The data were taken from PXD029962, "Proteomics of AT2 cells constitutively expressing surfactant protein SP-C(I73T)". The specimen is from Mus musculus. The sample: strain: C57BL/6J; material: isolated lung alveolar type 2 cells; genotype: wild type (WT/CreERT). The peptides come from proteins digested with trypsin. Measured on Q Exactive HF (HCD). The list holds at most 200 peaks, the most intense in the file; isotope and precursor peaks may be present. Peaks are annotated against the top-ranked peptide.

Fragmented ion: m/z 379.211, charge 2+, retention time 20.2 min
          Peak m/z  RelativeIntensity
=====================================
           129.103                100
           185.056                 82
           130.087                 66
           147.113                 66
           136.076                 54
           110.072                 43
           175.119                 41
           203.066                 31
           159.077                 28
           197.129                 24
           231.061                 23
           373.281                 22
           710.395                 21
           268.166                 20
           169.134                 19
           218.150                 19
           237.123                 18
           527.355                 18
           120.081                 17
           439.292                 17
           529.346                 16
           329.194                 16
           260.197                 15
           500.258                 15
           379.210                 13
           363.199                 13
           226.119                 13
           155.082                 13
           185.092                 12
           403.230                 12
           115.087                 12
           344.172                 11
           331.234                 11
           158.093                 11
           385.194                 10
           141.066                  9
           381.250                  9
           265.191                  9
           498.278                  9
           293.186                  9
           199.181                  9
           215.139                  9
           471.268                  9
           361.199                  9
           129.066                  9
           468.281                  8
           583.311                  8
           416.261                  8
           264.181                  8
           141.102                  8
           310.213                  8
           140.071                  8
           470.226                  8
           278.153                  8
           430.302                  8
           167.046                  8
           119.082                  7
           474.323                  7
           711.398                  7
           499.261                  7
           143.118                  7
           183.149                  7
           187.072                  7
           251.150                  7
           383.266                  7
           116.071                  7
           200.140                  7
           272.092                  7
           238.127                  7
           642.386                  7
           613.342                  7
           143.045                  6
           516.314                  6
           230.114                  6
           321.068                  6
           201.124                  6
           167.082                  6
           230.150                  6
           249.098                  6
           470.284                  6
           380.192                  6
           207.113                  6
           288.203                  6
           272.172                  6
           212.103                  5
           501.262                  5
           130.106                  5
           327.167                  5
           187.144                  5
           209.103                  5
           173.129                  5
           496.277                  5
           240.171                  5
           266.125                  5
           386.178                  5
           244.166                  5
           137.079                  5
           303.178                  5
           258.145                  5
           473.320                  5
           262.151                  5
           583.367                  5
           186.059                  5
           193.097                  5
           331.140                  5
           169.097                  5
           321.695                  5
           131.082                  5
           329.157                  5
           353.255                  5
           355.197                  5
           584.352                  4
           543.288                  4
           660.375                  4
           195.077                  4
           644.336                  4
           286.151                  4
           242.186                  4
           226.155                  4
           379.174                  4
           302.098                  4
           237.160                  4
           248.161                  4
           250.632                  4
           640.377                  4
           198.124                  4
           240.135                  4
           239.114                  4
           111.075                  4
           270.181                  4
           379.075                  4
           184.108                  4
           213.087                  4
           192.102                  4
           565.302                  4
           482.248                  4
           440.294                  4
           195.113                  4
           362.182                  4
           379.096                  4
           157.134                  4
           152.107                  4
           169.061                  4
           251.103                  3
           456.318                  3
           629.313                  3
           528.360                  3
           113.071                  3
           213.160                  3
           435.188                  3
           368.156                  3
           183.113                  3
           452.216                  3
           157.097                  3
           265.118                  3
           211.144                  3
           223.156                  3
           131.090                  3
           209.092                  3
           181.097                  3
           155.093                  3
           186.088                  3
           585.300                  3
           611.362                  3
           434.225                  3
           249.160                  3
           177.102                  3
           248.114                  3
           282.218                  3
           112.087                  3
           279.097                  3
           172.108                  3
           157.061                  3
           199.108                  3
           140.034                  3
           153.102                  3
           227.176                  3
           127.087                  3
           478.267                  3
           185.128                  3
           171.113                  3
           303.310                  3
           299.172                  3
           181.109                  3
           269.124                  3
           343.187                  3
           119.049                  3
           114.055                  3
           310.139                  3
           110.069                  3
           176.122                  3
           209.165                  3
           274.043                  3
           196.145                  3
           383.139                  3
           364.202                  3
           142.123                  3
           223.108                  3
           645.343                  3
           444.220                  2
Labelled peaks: 147.113 [y1]; 218.150 [y2]; 331.234 [y3]; 430.302 [y4]; 527.355 [y5]; 264.181 [y5^2]; 642.386 [y6]; 321.695 [y6^2]; 231.061 [b2]; 129.103 [y1-H2O]; 130.087 [y1-NH3]; 200.140 [y2-H2O]; 201.124 [y2-NH3]; 203.066 [a2]; 379.210 [precursor^2]; 130.106 [y1-H2O M+1]; 131.090 [y1-NH3 M+1]; 528.360 [y5 M+1]
Call: DDPVLAK [0.99]
PTMs: none
Formula: C33H56N8O12
Matched intensity: 23%
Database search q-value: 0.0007
Protein: Ribosomal oxygenase 2 (Riox2, Q8CD15)
Stretches of unproven order: none